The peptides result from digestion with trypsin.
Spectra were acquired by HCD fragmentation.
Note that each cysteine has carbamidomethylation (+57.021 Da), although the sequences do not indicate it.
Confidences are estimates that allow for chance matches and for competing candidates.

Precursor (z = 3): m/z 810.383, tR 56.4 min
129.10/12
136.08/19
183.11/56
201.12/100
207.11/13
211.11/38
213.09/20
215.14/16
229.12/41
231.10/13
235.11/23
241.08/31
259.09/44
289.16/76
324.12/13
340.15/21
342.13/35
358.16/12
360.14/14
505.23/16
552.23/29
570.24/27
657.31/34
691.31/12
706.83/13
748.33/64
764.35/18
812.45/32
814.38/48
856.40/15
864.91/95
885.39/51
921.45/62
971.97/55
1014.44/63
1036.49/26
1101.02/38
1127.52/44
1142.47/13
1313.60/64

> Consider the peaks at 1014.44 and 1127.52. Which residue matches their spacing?
A difference of 113.08 is observed; it matches leucine or isoleucine (L/I), residue mass 113.08.

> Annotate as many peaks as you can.
201.12: a2
864.91: y14²⁺
289.16: y2
748.33: y6
1313.60: y10
1014.44: y8
921.45: y15²⁺
971.97: y16²⁺
885.39: y7
814.38: y13²⁺
259.09: int. EE
1127.52: y9
229.12: b2
211.11: b2-H2O
1101.02: y18²⁺
342.13: int. EET-H2O
657.31: y10²⁺
241.08: int. EE-H2O
570.24: b5-H2O
1036.49: y17²⁺
340.15: b3-H2O
213.09: int. ET-H2O
215.14: int. TL
505.23: y4
856.40: y14-NH3²⁺
360.14: int. EET
706.83: y11²⁺
231.10: int. ET
358.16: b3
691.31: y5

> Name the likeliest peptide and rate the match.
{"EVEETLTTNVWIEHGWTDNR": 0.99}

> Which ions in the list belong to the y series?
y2, y4, y5, y6, y7, y8, y9, y10, y11, y13, y14, y15, y16, y17 and y18.